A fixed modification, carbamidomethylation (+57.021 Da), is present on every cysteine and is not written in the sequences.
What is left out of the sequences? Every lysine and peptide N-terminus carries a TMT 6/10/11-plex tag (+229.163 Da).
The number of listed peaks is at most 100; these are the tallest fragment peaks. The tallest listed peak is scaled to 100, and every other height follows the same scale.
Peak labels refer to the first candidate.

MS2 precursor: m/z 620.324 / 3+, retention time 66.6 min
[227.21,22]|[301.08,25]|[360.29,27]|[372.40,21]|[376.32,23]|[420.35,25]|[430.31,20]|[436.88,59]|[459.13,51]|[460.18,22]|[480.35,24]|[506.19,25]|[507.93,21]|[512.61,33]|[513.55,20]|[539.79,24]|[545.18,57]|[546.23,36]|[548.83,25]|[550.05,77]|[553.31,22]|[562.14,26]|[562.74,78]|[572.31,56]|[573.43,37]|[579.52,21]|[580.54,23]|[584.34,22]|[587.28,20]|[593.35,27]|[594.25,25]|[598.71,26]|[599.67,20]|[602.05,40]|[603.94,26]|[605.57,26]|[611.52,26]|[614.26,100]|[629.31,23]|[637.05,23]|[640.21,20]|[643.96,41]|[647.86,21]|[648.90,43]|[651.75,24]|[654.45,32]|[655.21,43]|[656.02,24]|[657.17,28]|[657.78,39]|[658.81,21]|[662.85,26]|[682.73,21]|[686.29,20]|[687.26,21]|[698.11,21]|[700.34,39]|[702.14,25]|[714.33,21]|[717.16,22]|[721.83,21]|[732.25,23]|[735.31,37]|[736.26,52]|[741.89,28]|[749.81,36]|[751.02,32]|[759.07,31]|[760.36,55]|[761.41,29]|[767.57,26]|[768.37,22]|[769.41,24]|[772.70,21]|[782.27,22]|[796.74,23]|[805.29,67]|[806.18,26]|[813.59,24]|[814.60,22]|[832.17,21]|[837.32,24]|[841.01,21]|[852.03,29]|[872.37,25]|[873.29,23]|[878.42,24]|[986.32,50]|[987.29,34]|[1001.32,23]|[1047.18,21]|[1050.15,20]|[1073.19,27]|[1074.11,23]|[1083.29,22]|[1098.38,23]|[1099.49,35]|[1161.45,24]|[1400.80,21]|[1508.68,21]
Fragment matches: 736.26: y6+, 1099.49: y9+ +PEH, 550.05: y9++, 657.78: y11++ +NT, 759.07: y13++ +SD, 430.31: b2+ +LS, 545.18: b3+ +D, 760.36: b5+ +NT, 986.32: b7+ +PE, 562.74: b8++ +H, 643.96: b9++ +Y, 700.34: b10++ +L, 749.81: b11++ +V, 553.31: b8-H2O++, 614.26: p-H2O+++, 761.41: b5+ isotope, 987.29: b7+ isotope
Best candidate: LSDNTPEHYLVQ[Deamidated]GR
ID confidence: uncertain
Alternative assignments: LSDNTPEHYLVQGR as its M+1 isotope [uncertain]
Protein match: Paladin (PALD1, Q9ULE6)
Species: Homo sapiens

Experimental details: In terms of species, the sample is from Homo sapiens. The digestion used trypsin. The spectra come from Orbitrap Fusion, and fragmentation was by CID. MS2 resolution: low (0.5 m/z tolerance).